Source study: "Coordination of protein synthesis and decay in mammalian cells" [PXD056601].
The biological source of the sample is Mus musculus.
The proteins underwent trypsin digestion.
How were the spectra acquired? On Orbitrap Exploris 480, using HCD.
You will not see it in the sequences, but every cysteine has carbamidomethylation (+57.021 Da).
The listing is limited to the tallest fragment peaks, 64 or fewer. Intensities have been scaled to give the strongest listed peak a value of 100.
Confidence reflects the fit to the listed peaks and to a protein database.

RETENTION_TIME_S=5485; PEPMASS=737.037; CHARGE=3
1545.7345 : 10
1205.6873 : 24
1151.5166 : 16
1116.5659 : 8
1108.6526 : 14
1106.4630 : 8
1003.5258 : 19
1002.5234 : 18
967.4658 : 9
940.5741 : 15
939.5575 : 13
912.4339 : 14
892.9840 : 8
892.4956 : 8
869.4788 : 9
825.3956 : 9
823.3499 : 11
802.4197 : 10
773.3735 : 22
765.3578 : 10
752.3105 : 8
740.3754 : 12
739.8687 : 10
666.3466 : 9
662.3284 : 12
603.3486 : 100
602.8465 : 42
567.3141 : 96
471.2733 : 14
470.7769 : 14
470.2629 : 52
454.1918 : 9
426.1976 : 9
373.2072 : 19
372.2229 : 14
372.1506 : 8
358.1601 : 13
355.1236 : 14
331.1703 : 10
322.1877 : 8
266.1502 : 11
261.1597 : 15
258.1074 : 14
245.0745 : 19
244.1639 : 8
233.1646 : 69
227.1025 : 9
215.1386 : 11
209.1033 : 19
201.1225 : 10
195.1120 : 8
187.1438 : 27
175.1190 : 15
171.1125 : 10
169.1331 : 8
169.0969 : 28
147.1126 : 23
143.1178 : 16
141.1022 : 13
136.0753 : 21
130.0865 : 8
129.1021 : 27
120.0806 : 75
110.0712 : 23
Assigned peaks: y1 = 147.1126, y3 = 373.2072, y4 = 470.2629, y5 = 567.3141, y13 2+ = 666.3466, y14 2+ = 739.8687, b2 = 261.1597, b14 2+ = 765.3578, y1-H2O = 129.1021, y1-NH3 = 130.0865, a2 = 233.1646, internal-QEN = 372.1506, immonium H = 110.0712, immonium F = 120.0806, y14 2+ 13C = 740.3754
Putative peptide: FIQENVFSAANHNGLPPPEK (90%)
Modifications: none
Calculated monoisotopic mass: 2208.0964 Da
Matched intensity: 38%
Protein match: Uridine 5'-monophosphate synthase (Umps, P13439)
Protein's organism: Mus musculus
Observed mass: 2208.089 Da